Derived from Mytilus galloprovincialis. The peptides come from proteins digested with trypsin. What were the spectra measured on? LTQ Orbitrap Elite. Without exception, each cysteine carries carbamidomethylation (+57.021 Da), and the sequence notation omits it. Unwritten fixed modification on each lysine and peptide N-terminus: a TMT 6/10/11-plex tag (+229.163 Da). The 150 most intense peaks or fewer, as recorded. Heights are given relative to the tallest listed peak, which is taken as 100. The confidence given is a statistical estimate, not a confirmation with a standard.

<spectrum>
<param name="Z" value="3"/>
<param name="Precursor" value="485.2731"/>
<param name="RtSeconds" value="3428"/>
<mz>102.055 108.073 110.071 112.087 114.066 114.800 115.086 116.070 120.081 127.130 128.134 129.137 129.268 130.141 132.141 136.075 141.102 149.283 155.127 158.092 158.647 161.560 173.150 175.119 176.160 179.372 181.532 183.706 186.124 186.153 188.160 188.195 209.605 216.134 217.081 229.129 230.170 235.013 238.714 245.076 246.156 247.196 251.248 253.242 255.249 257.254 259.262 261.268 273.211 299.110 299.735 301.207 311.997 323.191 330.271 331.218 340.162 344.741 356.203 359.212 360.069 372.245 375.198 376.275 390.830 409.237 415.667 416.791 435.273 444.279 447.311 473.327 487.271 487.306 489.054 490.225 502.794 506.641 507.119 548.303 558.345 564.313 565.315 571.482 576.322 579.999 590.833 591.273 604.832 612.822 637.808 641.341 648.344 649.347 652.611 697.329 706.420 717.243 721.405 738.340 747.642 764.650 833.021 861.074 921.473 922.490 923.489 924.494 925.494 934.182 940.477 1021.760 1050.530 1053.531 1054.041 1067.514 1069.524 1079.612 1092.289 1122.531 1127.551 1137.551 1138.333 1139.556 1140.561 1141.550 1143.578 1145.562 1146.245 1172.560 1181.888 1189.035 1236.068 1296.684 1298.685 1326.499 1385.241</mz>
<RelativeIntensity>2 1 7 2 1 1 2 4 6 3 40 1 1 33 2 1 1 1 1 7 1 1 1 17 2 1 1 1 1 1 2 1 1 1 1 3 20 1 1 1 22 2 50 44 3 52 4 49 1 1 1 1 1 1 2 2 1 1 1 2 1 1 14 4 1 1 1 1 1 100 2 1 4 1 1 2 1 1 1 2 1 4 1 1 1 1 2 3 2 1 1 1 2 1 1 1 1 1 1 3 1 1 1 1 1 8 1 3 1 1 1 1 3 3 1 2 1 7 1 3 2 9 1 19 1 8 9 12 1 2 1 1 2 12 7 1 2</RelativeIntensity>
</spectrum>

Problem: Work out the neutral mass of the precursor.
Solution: 1452.797 Da [(m/z − 1.00728) × 3].

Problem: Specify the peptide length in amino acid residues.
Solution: The peptide is 8 residues long.

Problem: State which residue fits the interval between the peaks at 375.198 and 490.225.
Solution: The separation is 115.027, consistent with aspartate (D) at residue mass 115.027.

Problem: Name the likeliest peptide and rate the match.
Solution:
#1 EKFTDEAR: 0.99

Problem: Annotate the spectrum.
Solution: E immonium 102.055, R-NH3 immonium 112.087, F immonium 120.081, tag reporter 127.130, tag reporter 128.134, tag reporter 129.137, tag reporter 130.141, y1-NH3 158.092, y1 175.119, y2-NH3 229.129, intact tag 230.170, y2 246.156, a1 331.218, b1 359.212, y3 375.198, y4 490.225, y7++ 548.303, y5 591.273, b6++ 604.832, y6 738.340, b5 1079.612